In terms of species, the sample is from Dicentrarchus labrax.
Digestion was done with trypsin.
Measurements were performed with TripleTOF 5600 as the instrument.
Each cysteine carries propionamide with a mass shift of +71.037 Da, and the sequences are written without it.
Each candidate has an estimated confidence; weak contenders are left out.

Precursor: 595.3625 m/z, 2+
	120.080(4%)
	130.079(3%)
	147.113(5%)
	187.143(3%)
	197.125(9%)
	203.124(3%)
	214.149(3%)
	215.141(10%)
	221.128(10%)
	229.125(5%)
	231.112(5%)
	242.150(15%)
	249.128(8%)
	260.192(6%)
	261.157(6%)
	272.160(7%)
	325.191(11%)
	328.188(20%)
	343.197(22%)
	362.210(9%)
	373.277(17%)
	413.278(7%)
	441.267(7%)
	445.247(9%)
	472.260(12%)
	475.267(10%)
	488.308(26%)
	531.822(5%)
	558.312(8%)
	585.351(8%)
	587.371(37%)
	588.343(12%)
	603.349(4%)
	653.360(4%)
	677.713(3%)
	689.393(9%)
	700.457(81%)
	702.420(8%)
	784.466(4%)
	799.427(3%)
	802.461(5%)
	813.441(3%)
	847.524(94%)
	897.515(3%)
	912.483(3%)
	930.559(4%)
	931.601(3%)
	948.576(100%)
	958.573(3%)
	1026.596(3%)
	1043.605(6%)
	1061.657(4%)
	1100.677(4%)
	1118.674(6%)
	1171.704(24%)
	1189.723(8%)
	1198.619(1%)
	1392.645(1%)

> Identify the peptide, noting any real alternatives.
AGLTFLVDLIK [firm, 99%]

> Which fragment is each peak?
120.080 (imm. F), 147.113 (y1), 242.150 (b3), 261.157 (int. FL), 272.160 (int. GLT), 325.191 (b4-H2O), 328.188 (int. LVD), 343.197 (b4), 373.277 (y3), 441.267 (int. LVDL), 472.260 (b5-H2O), 488.308 (y4), 585.351 (b6-H2O), 587.371 (y5), 603.349 (b6), 700.457 (y6), 702.420 (b7), 799.427 (b8-H2O), 847.524 (y7), 930.559 (y8-H2O), 948.576 (y8), 1043.605 (b10), 1061.657 (y9), 1100.677 (y10-H2O), 1118.674 (y10), 1189.723 (prec)

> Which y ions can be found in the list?
y1, y3, y4, y5, y6, y7, y8, y9 and y10.

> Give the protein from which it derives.
Maltose/maltodextrin-binding periplasmic protein (malE, P0AEX9, Escherichia coli), residues 216 to 226.